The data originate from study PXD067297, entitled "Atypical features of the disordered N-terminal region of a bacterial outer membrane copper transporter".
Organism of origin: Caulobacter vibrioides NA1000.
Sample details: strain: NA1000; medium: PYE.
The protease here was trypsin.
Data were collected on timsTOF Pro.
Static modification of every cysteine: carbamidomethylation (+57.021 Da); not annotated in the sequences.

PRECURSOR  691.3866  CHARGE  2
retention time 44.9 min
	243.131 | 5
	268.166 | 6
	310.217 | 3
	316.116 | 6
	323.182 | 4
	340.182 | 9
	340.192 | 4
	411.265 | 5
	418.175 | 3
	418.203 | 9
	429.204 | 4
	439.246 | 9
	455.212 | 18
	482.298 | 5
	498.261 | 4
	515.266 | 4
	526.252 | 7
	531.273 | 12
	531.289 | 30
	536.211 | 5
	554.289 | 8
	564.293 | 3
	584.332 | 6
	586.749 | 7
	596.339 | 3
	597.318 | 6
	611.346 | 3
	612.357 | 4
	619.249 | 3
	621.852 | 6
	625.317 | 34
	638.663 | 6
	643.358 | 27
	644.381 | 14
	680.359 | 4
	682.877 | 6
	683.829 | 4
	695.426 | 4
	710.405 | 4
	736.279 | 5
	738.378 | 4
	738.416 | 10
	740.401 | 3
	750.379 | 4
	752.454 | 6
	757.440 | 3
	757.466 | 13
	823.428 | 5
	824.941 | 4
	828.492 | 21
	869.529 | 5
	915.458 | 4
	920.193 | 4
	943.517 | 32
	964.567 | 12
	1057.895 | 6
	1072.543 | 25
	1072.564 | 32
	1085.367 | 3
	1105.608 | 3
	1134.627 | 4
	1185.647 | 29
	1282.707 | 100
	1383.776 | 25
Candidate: VPIEDALLLGEGR
ID confidence: 99%
Formula: C61H104N16O20
Calculated mass: 1380.7613 Da
Precursor mass error: -1.9 ppm
Matched intensity: 59%
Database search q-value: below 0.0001
Protein: Acyl-CoA dehydrogenase (CCNA_00726, A0A0H3C5E8)
Position in protein: 249-261
Species: Caulobacter vibrioides
Observed mass: 1380.759 Da
Peaks accounted for: b3 (310.217) | internal-EDA (316.116) | y4 (418.203) | internal-PIED (455.212) | internal-PIEDA (526.252) | y5 (531.289) | b5 (554.289) | y11-H2O 2+ (584.332) | b6 (625.317) | y6 (644.381) | prec-NH3 2+ (682.877) | a7 (710.405) | b7 (738.416) | y7 (757.466) | y8 (828.492) | y9 (943.517) | b9 (964.567) | y10 (1072.564) | y11 (1185.647) | y12 (1282.707)